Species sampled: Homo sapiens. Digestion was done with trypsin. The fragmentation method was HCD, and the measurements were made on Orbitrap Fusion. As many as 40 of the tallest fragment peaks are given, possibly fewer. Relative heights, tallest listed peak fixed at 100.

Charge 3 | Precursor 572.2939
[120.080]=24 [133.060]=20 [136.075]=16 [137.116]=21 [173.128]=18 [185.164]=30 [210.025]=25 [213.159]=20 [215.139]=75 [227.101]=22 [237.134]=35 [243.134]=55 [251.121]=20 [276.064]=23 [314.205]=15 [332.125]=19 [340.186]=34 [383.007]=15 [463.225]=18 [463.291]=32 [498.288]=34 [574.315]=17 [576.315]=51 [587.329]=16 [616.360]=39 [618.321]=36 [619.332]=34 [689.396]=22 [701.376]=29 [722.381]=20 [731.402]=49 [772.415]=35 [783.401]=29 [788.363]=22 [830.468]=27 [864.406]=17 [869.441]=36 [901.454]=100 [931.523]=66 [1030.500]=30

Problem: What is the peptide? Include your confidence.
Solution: {"VHPEIINENGNPSYK[Label:2H(4)]": "secure, 99%"}

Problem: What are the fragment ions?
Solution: 136.075 [imm. Y], 237.134 [b2], 314.205 [y2], 340.186 [internal-PEI], 463.225 [b4], 498.288 [y4], 576.315 [b5], 618.321 [y11-NH3^2], 689.396 [b6], 783.401 [y7]

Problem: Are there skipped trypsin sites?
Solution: No site was missed.

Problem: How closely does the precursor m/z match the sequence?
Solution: The calculated value is m/z 572.2947, and the resulting error is -1.5 ppm.